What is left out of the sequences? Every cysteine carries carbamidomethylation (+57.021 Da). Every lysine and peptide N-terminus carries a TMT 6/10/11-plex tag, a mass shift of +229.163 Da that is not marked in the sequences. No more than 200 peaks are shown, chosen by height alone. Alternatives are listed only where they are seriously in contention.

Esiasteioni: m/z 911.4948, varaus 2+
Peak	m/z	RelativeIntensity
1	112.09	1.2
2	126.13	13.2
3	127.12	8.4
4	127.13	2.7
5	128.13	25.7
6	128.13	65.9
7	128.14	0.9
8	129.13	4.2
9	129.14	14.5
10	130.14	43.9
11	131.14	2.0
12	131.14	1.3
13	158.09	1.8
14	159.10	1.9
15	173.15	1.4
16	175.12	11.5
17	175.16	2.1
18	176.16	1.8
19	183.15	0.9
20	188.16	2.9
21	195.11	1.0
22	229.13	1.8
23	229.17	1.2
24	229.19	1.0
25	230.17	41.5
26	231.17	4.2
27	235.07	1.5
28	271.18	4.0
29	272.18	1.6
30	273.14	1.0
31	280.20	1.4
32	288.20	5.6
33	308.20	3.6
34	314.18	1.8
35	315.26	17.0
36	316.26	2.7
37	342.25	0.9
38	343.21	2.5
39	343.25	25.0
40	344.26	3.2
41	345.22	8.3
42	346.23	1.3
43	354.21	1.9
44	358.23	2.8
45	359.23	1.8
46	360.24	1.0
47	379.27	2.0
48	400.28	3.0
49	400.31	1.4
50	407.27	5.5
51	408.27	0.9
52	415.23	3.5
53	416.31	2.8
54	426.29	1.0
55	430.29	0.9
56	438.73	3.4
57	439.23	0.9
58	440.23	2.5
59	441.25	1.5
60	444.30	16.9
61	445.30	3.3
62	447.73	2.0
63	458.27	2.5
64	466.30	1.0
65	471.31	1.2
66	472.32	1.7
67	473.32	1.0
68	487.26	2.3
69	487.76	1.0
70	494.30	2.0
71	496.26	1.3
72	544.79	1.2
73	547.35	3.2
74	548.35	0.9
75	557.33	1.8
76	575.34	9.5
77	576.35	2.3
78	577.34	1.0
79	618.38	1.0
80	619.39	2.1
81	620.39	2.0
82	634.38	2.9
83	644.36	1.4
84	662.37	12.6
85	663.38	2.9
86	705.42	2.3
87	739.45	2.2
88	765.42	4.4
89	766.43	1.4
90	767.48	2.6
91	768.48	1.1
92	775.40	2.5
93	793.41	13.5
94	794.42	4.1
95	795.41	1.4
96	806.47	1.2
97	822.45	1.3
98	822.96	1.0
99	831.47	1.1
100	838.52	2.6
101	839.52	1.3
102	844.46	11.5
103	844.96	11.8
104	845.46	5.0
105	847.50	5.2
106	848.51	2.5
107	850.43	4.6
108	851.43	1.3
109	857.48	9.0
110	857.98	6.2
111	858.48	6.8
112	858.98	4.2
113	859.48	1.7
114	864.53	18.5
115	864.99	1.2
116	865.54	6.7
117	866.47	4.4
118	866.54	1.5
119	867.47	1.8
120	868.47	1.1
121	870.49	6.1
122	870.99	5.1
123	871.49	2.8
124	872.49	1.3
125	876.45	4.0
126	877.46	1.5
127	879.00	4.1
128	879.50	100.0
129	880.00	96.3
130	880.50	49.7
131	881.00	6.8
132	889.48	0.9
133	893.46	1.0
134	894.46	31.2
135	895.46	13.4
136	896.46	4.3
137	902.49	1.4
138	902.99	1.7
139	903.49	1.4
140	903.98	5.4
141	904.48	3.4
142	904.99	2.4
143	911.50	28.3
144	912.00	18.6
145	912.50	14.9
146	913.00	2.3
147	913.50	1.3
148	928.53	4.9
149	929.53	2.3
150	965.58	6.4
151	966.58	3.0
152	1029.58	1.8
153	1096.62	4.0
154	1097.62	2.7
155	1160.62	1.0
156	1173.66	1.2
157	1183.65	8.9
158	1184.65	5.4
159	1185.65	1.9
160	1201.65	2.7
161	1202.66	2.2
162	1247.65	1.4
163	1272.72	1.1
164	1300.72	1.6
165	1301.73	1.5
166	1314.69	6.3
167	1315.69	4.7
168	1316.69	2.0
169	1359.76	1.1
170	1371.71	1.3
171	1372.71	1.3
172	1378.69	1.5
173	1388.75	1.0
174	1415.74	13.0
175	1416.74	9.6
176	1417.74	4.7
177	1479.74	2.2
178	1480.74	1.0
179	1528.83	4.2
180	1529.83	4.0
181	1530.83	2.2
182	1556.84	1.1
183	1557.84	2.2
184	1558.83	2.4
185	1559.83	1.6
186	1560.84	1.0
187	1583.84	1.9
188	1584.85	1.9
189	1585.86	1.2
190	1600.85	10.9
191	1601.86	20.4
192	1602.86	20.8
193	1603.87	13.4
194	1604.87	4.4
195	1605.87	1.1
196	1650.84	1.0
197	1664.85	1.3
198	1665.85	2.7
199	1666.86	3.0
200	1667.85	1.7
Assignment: LTMSMTPPLVSM(ox)LR [99%]
Modifications: oxidation on M12; Elemental formula: C76[13C]4H141N18[15N]O22S3; Monoisotopic mass: 1820.9765 Da; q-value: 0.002; Protein's organism: Synechococcus elongatus; Neutral mass: 1820.975 Da
Peak annotations: 175.12 y1; 288.20 y2; 831.47 y7; 928.53 y8; 1029.58 y9; 1160.62 y10; 1247.65 y11; 1378.69 y12; 1479.74 y13; 343.25 b1; 444.30 b2; 575.34 b3; 662.37 b4; 793.41 b5; 894.46 b6; 1201.65 b9; 1300.72 b10; 158.09 y1-NH3; 271.18 y2-NH3; 458.27 y4-CH4SO; 767.48 y7-CH4SO; 864.53 y8-CH4SO; 965.58 y9-CH4SO; 1096.62 y10-CH4SO; 1314.69 y12-CH4SO; 1415.74 y13-CH4SO; 426.29 b2-H2O; 557.33 b3-H2O; 644.36 b4-H2O; 775.40 b5-H2O; 876.45 b6-H2O; 1183.65 b9-H2O; 315.26 a1; 416.31 a2; 547.35 a3; 634.38 a4; 765.42 a5; 866.47 a6; 1173.66 a9; 1272.72 a10; 879.50 p-CH4SO 2+; 902.49 p-H2O 2+; 911.50 p 2+; 308.20 internal-PPL; 407.27 internal-PPLV; 494.30 internal-PPLVS; 112.09 immonium R-NH3; 230.17 cleaved tag; 126.13 tag reporter; 127.12 tag reporter; 127.13 tag reporter; 128.13 tag reporter; 128.13 tag reporter; 128.14 tag reporter; 129.13 tag reporter; 129.14 tag reporter; 130.14 tag reporter; 131.14 tag reporter; 131.14 tag reporter; 231.17 cleaved tag isotope; 272.18 y2-NH3 isotope; 316.26 a1 isotope; 344.26 b1 isotope; 408.27 internal-PPLV isotope; 445.30 b2 isotope; 548.35 a3 isotope; 576.35 b3 isotope; 663.38 b4 isotope; 766.43 a5 isotope; 768.48 y7-CH4SO isotope; 794.42 b5 isotope; 795.41 b5 2nd isotope; 865.54 y8-CH4SO isotope; 866.54 y8-CH4SO 2nd isotope; 867.47 a6 isotope; 868.47 a6 2nd isotope; 877.46 b6-H2O isotope; 880.00 p-CH4SO 2+ isotope; 880.50 p-CH4SO 2+ 2nd isotope; 881.00 p-CH4SO 2+ 3rd isotope; 895.46 b6 isotope; 896.46 b6 2nd isotope; 902.99 p-H2O 2+ isotope; 903.49 p-H2O 2+ 2nd isotope; 912.00 p 2+ isotope; 912.50 p 2+ 2nd isotope; 913.00 p 2+ 3rd isotope; 929.53 y8 isotope; 966.58 y9-CH4SO isotope; 1097.62 y10-CH4SO isotope; 1184.65 b9-H2O isotope; 1185.65 b9-H2O 2nd isotope; 1202.66 b9 isotope; 1301.73 b10 isotope; 1315.69 y12-CH4SO isotope; 1316.69 y12-CH4SO 2nd isotope; 1416.74 y13-CH4SO isotope; 1417.74 y13-CH4SO 2nd isotope; 1480.74 y13 isotope

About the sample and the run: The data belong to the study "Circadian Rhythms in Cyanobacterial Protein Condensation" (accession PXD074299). The sample is from Synechococcus elongatus PCC 7942 = FACHB-805. The study asks how the circadian clock controls glycogen metabolism in the cyanobacterium Synechococcus elongatus PCC 7942, focusing on rhythmic condensation of glycogen synthase GlgA. Cells collected at dawn and dusk were separated into insoluble pellet and soluble supernatant fractions, and their proteomes were compared by TMT-labelled quantitative proteomics. Sample conditions: strain: PCC 7942; time: dusk; extract: soluble supernatant fraction. The digest was prepared with trypsin. Instrument: Orbitrap Fusion Lumos, HCD.